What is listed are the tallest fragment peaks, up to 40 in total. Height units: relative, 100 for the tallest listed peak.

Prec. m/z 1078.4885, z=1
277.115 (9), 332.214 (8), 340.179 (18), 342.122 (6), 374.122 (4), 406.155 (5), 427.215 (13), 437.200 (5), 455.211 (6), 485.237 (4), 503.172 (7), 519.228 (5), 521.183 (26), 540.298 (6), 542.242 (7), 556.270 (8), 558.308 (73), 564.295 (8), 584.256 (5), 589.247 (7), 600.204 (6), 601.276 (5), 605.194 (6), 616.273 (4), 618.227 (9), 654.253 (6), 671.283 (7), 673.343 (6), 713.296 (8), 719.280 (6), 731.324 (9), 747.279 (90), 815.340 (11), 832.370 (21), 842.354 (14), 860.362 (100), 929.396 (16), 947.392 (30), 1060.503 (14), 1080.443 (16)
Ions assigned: b2 = 277.115 | y3 = 332.214 | internal PEI = 340.179 | internal EDP = 342.122 | internal EED = 374.122 | b3 = 406.155 | internal PEIS = 427.215 | internal DPEI = 455.211 | b4-H2O = 503.172 | b4 = 521.183 | y5-H2O = 540.298 | y5 = 558.308 | b5 = 618.227 | y6 = 673.343 | a6 = 719.280 | b6 = 747.279 | a7 = 832.370 | b7-H2O = 842.354 | b7 = 860.362 | b8-H2O = 929.396 | b8 = 947.392
ID: FEEDPEISL
Estimated probability: 99%
Chemical formula: C48H71N9O19 | Calculated mass: 1077.4866 Da | Backbone bonds with an ion: 7 of 8 | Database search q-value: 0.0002 | Taxon: Homo sapiens | Observed mass: 1077.481 Da

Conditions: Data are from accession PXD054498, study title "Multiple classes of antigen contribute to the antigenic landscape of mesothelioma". The analysed material came from Homo sapiens. Recorded for this sample: material: pleural effusion cells; clinical group: epithelioid malignant pleural mesothelioma; extract: HLA class I peptides (W6/32 immunoprecipitation). The peptides were not produced by a protease digestion step. Spectra from Bruker Daltonics timsTOF series.